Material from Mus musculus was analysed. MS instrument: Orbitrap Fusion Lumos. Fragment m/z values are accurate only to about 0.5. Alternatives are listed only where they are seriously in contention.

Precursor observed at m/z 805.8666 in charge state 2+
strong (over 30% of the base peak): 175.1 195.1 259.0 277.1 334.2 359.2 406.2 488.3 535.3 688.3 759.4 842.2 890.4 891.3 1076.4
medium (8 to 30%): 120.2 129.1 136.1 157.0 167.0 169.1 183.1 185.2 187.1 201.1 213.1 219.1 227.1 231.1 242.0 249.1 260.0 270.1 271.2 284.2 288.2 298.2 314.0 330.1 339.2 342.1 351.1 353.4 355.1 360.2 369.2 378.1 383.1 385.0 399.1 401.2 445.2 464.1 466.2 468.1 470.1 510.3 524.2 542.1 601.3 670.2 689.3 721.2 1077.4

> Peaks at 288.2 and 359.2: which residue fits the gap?
Here the gap is 71.0, a match for alanine (A) with its residue mass of 71.0.

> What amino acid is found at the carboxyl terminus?
Arginine [R].

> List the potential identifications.
(-17.03)-QM(+15.99)FEGEMASLEALR - almost certain, 99%

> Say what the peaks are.
175.1 y1; 288.2 y2; 359.2 y3; 488.3 y4; 601.3 y5; 688.3 y6; 759.4 y7; 890.4 y8; 510.3 y9^2; 1076.4 y10; 259.0 b2; 406.2 b3; 535.3 b4; 721.2 b6; 157.0 y1-H2O; 270.1 y2-H2O; 242.0 b2-NH3; 231.1 a2; 378.1 a3; 689.3 y6 13C; 1077.4 y10 13C

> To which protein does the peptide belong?
Fructosamine-3-kinase (Fn3k, Q9ER35), residues 50 to 63.